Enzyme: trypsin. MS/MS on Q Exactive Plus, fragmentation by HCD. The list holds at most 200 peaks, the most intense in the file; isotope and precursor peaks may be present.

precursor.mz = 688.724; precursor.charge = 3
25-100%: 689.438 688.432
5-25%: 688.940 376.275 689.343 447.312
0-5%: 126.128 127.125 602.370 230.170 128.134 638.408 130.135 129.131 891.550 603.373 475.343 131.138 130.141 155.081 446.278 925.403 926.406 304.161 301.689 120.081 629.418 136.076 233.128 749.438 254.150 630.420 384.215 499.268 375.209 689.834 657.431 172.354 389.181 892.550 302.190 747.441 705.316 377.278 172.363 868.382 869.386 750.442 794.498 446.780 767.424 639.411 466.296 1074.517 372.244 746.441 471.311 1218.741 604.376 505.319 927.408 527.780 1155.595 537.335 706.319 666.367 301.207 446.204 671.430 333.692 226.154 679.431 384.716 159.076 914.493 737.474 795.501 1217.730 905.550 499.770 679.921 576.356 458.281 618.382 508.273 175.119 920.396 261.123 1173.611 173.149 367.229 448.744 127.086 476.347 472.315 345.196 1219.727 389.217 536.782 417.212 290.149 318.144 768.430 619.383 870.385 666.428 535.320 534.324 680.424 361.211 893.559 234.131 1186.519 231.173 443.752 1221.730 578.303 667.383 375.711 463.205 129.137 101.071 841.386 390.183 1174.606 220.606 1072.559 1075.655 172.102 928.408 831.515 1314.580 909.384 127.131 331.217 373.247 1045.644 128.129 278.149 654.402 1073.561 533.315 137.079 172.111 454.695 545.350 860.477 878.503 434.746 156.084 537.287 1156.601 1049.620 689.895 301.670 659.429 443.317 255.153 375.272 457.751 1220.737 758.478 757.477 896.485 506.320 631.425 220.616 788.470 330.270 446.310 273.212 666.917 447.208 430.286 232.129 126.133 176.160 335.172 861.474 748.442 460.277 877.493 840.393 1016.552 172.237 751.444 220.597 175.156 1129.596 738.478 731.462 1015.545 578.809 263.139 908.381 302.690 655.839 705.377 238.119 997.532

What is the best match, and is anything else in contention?
[+229.1629]-HVAETFTGTPGVYVK[+229.1629] - firm, 99%

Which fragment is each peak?
376.275 is y1 | 126.128 is reporter | 127.125 is reporter | 230.170 is cleaved tag | 128.134 is reporter | 638.408 is y3 | 130.135 is reporter | 129.131 is reporter | 891.550 is y6 | 475.343 is y2 | 131.138 is reporter | 130.141 is reporter | 446.278 is y6^2 | 120.081 is immonium F | 136.076 is immonium Y | 254.150 is internal PGV | 384.215 is b5^2 | 499.268 is b7-H2O^2 | 375.209 is b5-H2O^2 | 892.550 is y6 13C | 377.278 is y1 13C | 794.498 is y5 | 446.780 is y6^2 13C | 767.424 is b5 | 639.411 is y3 13C | 466.296 is b2 | 527.780 is b8-H2O^2 | 1155.595 is b9-H2O | 537.335 is b3 | 333.692 is b4^2 | 384.716 is b5^2 13C | 914.493 is b6 | 737.474 is y4 | 795.501 is y5 13C | 499.770 is b7-H2O^2 13C | 508.273 is b7^2 | 1173.611 is b9 | 367.229 is b1 | 448.744 is b6-H2O^2 | 476.347 is y2 13C | 536.782 is b8^2 | 417.212 is internal PGVY | 768.430 is b5 13C | 893.559 is y6 13C2 | 231.173 is cleaved tag 13C | 578.303 is b9-H2O^2 | 375.711 is b5-H2O^2 13C | 129.137 is reporter | 1174.606 is b9 13C | 1072.559 is b8 | 127.131 is reporter | 128.129 is reporter | 1073.561 is b8 13C | 137.079 is immonium Y 13C | 537.287 is b8^2 13C | 1156.601 is b9-H2O 13C | 1049.620 is y8 | 255.153 is internal PGV 13C | 457.751 is b6^2 | 896.485 is b6-H2O | 126.133 is reporter | 1016.552 is b7 13C | 738.478 is y4 13C | 1015.545 is b7 | 578.809 is b9-H2O^2 13C | 997.532 is b7-H2O